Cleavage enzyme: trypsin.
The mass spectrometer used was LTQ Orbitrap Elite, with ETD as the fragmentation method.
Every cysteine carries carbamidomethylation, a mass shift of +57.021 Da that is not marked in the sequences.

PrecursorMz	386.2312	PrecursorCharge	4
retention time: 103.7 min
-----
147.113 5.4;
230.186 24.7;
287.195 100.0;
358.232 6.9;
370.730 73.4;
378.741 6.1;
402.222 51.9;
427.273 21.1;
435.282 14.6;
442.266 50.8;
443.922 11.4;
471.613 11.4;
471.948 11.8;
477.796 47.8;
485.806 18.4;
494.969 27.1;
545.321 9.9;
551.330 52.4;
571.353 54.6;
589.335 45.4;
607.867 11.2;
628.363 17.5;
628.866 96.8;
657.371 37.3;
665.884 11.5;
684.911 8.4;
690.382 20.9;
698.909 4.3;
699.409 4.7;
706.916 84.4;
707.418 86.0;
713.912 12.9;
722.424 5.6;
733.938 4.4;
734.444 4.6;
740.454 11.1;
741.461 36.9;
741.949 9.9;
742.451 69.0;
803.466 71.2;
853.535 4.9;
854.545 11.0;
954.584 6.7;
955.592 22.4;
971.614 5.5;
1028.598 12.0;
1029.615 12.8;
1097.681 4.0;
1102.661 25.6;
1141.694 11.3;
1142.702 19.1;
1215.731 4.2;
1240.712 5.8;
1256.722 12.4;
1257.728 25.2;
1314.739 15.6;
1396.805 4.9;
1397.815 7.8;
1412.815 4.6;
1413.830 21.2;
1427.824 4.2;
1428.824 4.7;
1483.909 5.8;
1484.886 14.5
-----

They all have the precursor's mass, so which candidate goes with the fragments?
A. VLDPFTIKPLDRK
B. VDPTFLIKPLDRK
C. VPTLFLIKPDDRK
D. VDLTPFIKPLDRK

A, VLDPFTIKPLDRK. c and z ions matched: 23 for A, 18 for B, 11 for C and 17 for D.

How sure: almost certain, 99%
Fragment annotation:
147.113 → y1
230.186 → c2
287.195 → z2
370.730 → z6++
402.222 → z3
427.273 → z7++
442.266 → c4
471.613 → c12+++
471.948 → c12+++ isotope
477.796 → z8++
551.330 → z9++
571.353 → c10++
589.335 → c5
628.866 → c11++
657.371 → z11++
690.382 → c6
706.916 → c12++
707.418 → c12++ isotope
713.912 → z12++
740.454 → z6
741.461 → z6+H
803.466 → c7
853.535 → z7
854.545 → z7+H
954.584 → z8
955.592 → z8+H
1102.661 → z9+H
1141.694 → c10
1256.722 → c11
1314.739 → z11+H
1412.815 → c12
1427.824 → z12+H
1428.824 → z12+H isotope